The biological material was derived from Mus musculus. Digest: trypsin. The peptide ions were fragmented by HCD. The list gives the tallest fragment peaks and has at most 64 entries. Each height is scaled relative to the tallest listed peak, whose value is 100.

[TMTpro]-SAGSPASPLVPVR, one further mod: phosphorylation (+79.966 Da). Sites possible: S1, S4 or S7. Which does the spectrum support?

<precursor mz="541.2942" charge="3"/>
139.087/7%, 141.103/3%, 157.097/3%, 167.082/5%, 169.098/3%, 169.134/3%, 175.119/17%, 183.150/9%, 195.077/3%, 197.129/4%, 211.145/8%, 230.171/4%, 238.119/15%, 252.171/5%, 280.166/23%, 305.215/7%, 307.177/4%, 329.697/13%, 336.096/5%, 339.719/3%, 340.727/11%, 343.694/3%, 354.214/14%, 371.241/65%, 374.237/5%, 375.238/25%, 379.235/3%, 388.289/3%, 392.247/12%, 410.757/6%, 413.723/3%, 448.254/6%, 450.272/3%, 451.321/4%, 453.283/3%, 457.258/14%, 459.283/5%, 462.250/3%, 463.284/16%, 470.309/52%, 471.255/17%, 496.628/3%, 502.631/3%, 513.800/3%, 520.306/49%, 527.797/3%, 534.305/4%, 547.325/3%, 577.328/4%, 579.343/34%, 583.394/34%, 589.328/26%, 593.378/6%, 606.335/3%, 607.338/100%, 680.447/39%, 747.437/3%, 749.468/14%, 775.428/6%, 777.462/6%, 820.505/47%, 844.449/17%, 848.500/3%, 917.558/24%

The modification is placed on S7, which gives [TMTpro]-SAGSPAS[Phospho]PLVPVR. Ion evidence (b4+ at 607.338 and b6+ at 775.428) fits S7, not S4. The ions b2+ at 463.284, b3+ at 520.306 and b4+ at 607.338 fit S7 and not S1.

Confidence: 0.99
Peak identities:
* 141.103 = internal PA-CO
* 169.098 = internal PA
* 169.134 = internal VP-CO
* 175.119 = y1+
* 183.150 = internal PL-CO
* 197.129 = internal VP
* 211.145 = internal PL
* 305.215 = tag ion
* 336.096 = internal PAS[Phospho]
* 340.727 = y6++
* 354.214 = y3-NH3+
* 371.241 = y3+
* 375.238 = y7-H3PO4++
* 392.247 = b1+
* 410.757 = y8-H3PO4++
* 453.283 = y4-NH3+
* 459.283 = y9-H3PO4++
* 463.284 = b2+
* 470.309 = y4+
* 520.306 = b3+
* 579.343 = a4+
* 583.394 = y5+
* 589.328 = b4-H2O+
* 607.338 = b4+
* 680.447 = y6+
* 747.437 = a6+
* 749.468 = y7-H3PO4+
* 775.428 = b6+
* 820.505 = y8-H3PO4+
* 844.449 = b7-H3PO4+
* 917.558 = y9-H3PO4+